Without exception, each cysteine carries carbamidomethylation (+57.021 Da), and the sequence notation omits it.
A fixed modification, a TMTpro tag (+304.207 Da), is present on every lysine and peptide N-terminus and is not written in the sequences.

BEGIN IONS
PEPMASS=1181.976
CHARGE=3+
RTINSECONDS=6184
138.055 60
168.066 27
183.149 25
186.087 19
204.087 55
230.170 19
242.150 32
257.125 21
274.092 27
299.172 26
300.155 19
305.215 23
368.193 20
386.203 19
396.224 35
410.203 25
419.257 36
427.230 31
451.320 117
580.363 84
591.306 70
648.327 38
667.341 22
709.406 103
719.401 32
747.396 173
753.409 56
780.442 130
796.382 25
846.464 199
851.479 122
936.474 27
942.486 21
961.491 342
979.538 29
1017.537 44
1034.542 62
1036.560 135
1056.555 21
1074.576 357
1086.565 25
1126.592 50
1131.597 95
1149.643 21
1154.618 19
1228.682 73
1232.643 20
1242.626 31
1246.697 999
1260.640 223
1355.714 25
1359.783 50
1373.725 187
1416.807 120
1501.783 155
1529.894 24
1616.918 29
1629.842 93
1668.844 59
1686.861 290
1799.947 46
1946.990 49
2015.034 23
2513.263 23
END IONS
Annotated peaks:
y1: 451.320
y2: 580.363
y3: 709.406
y4: 780.442
y5: 851.479
y6: 979.538
y7: 1036.560
y8: 1149.643
y9: 1246.697
y10: 1359.783
y11: 1416.807
y12: 1529.894
y13: 1616.918
b1: 419.257
b3: 591.306
b4: 648.327
b5: 747.396
b6: 846.464
b7: 961.491
b8: 1074.576
b9: 1131.597
b10: 1260.640
b11: 1373.725
b12: 1501.783
b13: 1629.842
b14: 1686.861
b15: 1799.947
b17: 2015.034
y9-H2O: 1228.682
b8-H2O: 1056.555
b10-H2O: 1242.626
b11-H2O: 1355.714
b14-H2O: 1668.844
a5: 719.401
a10: 1232.643
QG internal: 186.087
LQ internal: 242.150
QQ internal: 257.125
QGL internal: 299.172
IGE internal: 300.155
GLQS internal: 386.203
PLGQ internal: 396.224
LQQG internal: 427.230
cleaved tag: 305.215
Possible identities:
#1 NGDGVVDIGELQQGLQSLGIPLGQAAEEK	near certain
Modified residues: only the fixed ones | Molecular formula: C141[13C]14H257N37[15N]4O52 | Protein: Mitochondrial adenyl nucleotide antiporter SLC25A24 (Slc25a24, B1WC67) | Taxon: Rattus norvegicus | Neutral mass: 3542.906 Da | Stretches of unproven order: G2-D3

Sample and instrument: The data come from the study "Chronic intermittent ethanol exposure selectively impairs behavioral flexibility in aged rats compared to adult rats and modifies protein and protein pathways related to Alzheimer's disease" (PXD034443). The analysed material came from Rattus norvegicus. Sample conditions: material: hippocampus; time: aged (70 weeks old at start); tmt mix: ethanol gavage and water gavage rats; fraction: 4. Protease for the digest: trypsin. The instrument used was Q Exactive HF.